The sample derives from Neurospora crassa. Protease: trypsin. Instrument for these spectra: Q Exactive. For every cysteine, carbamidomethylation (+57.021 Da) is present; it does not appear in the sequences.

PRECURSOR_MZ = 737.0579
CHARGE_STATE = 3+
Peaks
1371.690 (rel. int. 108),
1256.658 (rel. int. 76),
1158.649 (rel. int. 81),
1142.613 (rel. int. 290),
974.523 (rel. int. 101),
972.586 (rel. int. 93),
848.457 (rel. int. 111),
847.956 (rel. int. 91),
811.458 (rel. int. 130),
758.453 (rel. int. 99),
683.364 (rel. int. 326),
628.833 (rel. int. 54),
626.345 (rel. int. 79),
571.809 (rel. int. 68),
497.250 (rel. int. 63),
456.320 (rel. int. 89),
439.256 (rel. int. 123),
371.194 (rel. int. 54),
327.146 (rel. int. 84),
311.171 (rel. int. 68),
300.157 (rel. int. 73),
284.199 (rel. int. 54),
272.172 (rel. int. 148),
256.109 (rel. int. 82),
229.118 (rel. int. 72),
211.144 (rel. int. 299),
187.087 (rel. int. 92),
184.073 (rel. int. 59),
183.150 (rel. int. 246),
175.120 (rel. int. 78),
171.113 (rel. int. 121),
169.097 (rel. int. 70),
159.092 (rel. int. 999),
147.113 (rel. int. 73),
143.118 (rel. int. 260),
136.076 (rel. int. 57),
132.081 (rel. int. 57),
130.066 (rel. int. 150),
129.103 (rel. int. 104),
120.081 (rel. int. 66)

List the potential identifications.
1. GIWSAPLIDNPAYKGPWAPR [confident]

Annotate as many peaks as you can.
175.120 y1, 272.172 y2, 626.345 y5, 683.364 y6, 811.458 y7, 974.523 y8, 1142.613 y10, 571.809 y10(2+), 1256.658 y11, 628.833 y11(2+), 1371.690 y12, 847.956 y15(2+), 171.113 b2, 497.250 b5-18, 143.118 a2, 169.097 AP internal, 183.150 PL-28 internal, 211.144 PL internal, 229.118 ID internal, 439.256 PLID internal, 136.076 immonium Y, 159.092 immonium W, 848.457 y15(2+)+i

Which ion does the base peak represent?
Ion: immonium W. m/z: 159.092. Corresponds to the immonium ion of tryptophan.

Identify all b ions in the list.
b2.

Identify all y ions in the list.
y1, y2, y5, y6, y7, y8, y10, y11, y12 and y15.

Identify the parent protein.
Calreticulin (NCU09265, Q7SF45), residues 370 to 389.